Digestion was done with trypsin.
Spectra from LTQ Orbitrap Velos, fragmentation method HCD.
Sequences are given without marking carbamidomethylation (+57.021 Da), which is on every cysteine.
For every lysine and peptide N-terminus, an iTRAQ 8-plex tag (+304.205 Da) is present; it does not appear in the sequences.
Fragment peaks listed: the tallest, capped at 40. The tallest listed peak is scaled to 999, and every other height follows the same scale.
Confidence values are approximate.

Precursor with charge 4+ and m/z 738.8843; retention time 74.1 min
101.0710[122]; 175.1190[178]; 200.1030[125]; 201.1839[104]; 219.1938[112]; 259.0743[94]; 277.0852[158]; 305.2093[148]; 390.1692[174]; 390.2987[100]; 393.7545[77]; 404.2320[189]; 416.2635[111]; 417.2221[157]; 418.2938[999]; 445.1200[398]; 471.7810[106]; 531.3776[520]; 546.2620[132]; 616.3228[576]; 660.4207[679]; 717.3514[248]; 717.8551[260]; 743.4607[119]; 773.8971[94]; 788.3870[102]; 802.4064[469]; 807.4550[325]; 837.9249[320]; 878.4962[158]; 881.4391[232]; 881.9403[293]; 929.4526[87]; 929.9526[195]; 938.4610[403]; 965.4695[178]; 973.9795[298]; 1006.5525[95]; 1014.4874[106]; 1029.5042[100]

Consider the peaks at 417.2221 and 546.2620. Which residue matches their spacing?
The residue matching the gap of 129.0399 is glutamate (E), residue mass 129.0426.

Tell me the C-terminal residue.
It is arginine (R).

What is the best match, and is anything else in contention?
ILEM(+15.99)AQANSAGISDTVSRLEENQR
Chance of being right: 90%

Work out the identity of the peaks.
imm. Q 101.0710, y1+ 175.1190, int(AQ) 200.1030, int(EM(+15.99)-H2O) 259.0743, int(EM(+15.99)) 277.0852, tag ion 305.2093, int(LEM(+15.99)) 390.1692, a1+ 390.2987, y3+ 417.2221, b1+ 418.2938, b2+ 531.3776, y4+ 546.2620, y10++ 616.3228, b3+ 660.4207, y12++ 717.3514, y12++ M+1 717.8551, b4-CH4SO+ 743.4607, y13++ 773.8971, y6+ 788.3870, y14++ 802.4064, b4+ 807.4550, y15++ 837.9249, b5+ 878.4962, y16++ 881.4391, y16++ M+1 881.9403, y17-H2O++ 929.4526, y17-NH3++ 929.9526, y17++ 938.4610, y18-NH3++ 965.4695, y18++ 973.9795, b6+ 1006.5525, y8-NH3+ 1014.4874, y19-NH3++ 1029.5042